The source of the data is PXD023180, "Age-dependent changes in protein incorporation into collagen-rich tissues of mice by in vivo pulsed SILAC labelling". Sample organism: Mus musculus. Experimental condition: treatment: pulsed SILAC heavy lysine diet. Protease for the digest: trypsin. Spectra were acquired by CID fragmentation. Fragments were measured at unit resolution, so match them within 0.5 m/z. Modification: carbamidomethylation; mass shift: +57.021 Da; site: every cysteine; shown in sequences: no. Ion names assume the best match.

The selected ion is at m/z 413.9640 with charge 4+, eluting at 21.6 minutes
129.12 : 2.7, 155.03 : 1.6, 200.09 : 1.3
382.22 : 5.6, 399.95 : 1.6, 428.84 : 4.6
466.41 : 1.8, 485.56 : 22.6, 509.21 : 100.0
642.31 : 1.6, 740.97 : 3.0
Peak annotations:
y13(3+)	428.84
y15(3+) +GL	485.56
b3 +GAA	200.09
y10(2+) or y16(3+)	509.21
Hits:
- GAAGLP[Oxidation]GPKGDRGDAGP[Oxidation]K, probability 20%
- GAAGLP[Oxidation]GP[Oxidation]KGDRGDAGPK, probability 15%